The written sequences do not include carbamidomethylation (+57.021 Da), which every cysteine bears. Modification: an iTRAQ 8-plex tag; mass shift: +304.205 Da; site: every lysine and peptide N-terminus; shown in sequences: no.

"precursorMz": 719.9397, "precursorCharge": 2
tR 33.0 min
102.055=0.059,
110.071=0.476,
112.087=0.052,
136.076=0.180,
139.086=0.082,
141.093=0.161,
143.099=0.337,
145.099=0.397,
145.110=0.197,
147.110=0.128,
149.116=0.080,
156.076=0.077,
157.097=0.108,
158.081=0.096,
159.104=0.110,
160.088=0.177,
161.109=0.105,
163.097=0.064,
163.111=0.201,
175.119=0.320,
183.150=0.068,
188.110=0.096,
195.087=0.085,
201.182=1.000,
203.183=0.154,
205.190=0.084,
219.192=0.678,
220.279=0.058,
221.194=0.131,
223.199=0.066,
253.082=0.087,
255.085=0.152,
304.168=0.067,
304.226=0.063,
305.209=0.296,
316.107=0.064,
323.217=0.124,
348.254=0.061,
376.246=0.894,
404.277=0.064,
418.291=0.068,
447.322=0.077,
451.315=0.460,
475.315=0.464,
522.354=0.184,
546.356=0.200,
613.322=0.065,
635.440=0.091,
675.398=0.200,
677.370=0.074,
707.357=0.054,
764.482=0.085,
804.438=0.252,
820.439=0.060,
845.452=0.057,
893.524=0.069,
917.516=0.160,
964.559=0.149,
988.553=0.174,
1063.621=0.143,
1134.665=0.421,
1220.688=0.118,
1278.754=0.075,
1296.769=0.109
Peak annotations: 451.315 = y1 +K, 522.354 = y2 +A, 635.440 = y3 +L, 764.482 = y4 +E, 893.524 = y5 +E, 964.559 = y6 +A, 1063.621 = y7 +V, 376.246 = b1 +A, 475.315 = b2 +V, 546.356 = b3 +A, 675.398 = b4 +E, 804.438 = b5 +E, 917.516 = b6 +L, 988.553 = b7 +A, 348.254 = a1, 447.322 = a2, 102.055 = immonium E, 305.209 = whole tag
Putative peptide: AVAEELAK (secure, 99%)
Modifications: only the fixed ones; Molecular formula: C50[13C]14H111N15[15N]2O19; Theoretical neutral mass: 1437.8653 Da; Mass error: -0.3 ppm; Protein: Hcy-binding domain-containing protein (C7M84_014431, A0A3R7M573); Organism: Penaeus vannamei; Measured neutral mass: 1437.865 Da; Residues the ladder does not order: none

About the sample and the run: Source organism: Penaeus vannamei. The sample: material: hepatopancreas; treatment: white spot syndrome virus infection; time: 12 h post infection. The protease used was trypsin. Instrument used: Q Exactive HF.